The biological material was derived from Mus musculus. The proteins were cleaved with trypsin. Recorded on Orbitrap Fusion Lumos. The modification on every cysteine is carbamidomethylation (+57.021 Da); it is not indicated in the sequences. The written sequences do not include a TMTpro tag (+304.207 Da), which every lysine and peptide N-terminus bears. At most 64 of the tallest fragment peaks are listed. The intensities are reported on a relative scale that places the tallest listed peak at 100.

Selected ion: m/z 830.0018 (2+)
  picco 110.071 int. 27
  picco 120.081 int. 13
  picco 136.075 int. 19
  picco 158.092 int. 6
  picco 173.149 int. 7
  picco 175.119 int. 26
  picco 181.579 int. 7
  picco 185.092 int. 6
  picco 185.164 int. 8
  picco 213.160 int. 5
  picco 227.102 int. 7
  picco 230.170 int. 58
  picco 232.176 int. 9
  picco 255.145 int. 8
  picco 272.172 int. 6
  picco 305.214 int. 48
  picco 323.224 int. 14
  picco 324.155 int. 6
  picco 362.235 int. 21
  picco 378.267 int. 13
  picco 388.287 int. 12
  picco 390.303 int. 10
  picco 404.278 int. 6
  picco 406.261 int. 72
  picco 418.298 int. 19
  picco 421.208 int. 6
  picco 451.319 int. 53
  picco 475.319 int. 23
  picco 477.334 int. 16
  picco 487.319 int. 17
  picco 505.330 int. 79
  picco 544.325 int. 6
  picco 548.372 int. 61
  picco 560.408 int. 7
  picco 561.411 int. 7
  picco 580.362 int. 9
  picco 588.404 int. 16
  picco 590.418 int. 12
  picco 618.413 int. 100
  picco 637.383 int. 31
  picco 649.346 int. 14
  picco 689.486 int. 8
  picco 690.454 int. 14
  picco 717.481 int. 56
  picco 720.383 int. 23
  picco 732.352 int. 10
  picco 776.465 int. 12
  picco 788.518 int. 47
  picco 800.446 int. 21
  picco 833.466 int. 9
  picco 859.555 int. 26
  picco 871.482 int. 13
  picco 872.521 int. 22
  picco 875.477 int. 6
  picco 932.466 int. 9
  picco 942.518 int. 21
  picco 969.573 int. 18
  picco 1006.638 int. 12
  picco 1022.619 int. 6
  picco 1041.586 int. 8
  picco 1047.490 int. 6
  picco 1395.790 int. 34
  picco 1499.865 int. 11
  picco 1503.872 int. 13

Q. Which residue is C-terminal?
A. Residue: lysine (K).

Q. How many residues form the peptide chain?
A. A total of 10 residues.

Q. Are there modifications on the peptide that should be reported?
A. None.

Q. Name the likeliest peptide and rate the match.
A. TVLVAAYGEK (confidence 99%)

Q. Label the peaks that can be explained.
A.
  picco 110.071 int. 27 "?"
  picco 120.081 int. 13 "?"
  picco 136.075 int. 19 "imm Y"
  picco 158.092 int. 6 "?"
  picco 173.149 int. 7 "?"
  picco 175.119 int. 26 "?"
  picco 181.579 int. 7 "?"
  picco 185.092 int. 6 "?"
  picco 185.164 int. 8 "internal VL-CO"
  picco 213.160 int. 5 "internal VL"
  picco 227.102 int. 7 "?"
  picco 230.170 int. 58 "?"
  picco 232.176 int. 9 "?"
  picco 255.145 int. 8 "?"
  picco 272.172 int. 6 "?"
  picco 305.214 int. 48 "intact tag"
  picco 323.224 int. 14 "?"
  picco 324.155 int. 6 "?"
  picco 362.235 int. 21 "?"
  picco 378.267 int. 13 "a1"
  picco 388.287 int. 12 "?"
  picco 390.303 int. 10 "?"
  picco 404.278 int. 6 "?"
  picco 406.261 int. 72 "b1"
  picco 418.298 int. 19 "?"
  picco 421.208 int. 6 "?"
  picco 451.319 int. 53 "y1"
  picco 475.319 int. 23 "?"
  picco 477.334 int. 16 "a2"
  picco 487.319 int. 17 "b2-H2O"
  picco 505.330 int. 79 "b2"
  picco 544.325 int. 6 "?"
  picco 548.372 int. 61 "?"
  picco 560.408 int. 7 "?"
  picco 561.411 int. 7 "?"
  picco 580.362 int. 9 "y2"
  picco 588.404 int. 16 "?"
  picco 590.418 int. 12 "a3"
  picco 618.413 int. 100 "b3"
  picco 637.383 int. 31 "y3"
  picco 649.346 int. 14 "?"
  picco 689.486 int. 8 "a4"
  picco 690.454 int. 14 "?"
  picco 717.481 int. 56 "b4"
  picco 720.383 int. 23 "?"
  picco 732.352 int. 10 "?"
  picco 776.465 int. 12 "?"
  picco 788.518 int. 47 "b5"
  picco 800.446 int. 21 "y4"
  picco 833.466 int. 9 "?"
  picco 859.555 int. 26 "b6"
  picco 871.482 int. 13 "y5"
  picco 872.521 int. 22 "?"
  picco 875.477 int. 6 "?"
  picco 932.466 int. 9 "?"
  picco 942.518 int. 21 "y6"
  picco 969.573 int. 18 "?"
  picco 1006.638 int. 12 "?"
  picco 1022.619 int. 6 "b7"
  picco 1041.586 int. 8 "y7"
  picco 1047.490 int. 6 "?"
  picco 1395.790 int. 34 "?"
  picco 1499.865 int. 11 "?"
  picco 1503.872 int. 13 "?"

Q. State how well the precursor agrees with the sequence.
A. By calculation the m/z is 830.0023, which means an error of -0.6 ppm.

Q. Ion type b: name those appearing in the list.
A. b1, b2, b3, b4, b5, b6 and b7.